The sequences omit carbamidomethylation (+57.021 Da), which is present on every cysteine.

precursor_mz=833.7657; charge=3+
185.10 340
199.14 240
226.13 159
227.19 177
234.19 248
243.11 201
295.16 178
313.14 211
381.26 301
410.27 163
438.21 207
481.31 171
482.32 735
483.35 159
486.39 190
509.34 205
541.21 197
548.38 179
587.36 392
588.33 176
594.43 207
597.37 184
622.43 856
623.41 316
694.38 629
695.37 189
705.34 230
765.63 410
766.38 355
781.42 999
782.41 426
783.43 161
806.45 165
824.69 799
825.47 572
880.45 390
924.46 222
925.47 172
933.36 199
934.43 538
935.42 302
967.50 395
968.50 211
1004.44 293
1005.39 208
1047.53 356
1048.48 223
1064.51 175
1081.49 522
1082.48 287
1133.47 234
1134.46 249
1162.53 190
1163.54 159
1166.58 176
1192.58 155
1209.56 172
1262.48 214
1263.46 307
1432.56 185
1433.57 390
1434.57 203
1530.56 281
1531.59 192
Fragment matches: y1 (185.10), b3 (295.16), y3 (381.26), b4 (410.27), a5 (481.31), y4 (482.32), y4 13C (483.35), b5 (509.34), y10++ (541.21), y5 (597.37), b6 (622.43), b6 13C (623.41), y6 (694.38), y6 13C (695.37), y7 (781.42), y7 13C (782.41), b8 (806.45), y8 (880.45), b9 (934.43), b9 13C (935.42), y9 (967.50), y9 13C (968.50), b10 (1047.53), b10 13C (1048.48), y10-NH3 (1064.51), y10 (1081.49), y10 13C (1082.48), b11 (1162.53), b11 13C (1163.54), y11-NH3 (1192.58), y11 (1209.56)
Matches:
#1 K[Label:13C(6)15N(2)]GTDVLPSQIDQQNSVSPDTPVR[Label:13C(6)15N(4)], firm, 99%
Modifications: a heavy SILAC label on K1 and a heavy SILAC label on R23; Formula: C92[13C]12H173N25[15N]6O39; Calculated monoisotopic mass: 2498.2732 Da; Mass error: +0.8 ppm; Source protein: Ligand-dependent nuclear receptor-interacting factor 1 (LRIF1, Q5T3J3); Residues: 370-392; Protein's organism: Homo sapiens; Measured neutral mass: 2498.275 Da; Order taken from the database: K1-T3, P7-S8, P21-V22

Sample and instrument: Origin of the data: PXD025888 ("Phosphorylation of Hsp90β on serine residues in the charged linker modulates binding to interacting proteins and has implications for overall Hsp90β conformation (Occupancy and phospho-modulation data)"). Organism: Homo sapiens. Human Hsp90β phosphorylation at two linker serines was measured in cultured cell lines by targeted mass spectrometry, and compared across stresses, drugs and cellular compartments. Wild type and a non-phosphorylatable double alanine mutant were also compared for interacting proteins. The mass spectrometer used for acquisition was Orbitrap Fusion. Fragment masses are of low resolution, good to about 0.5 m/z.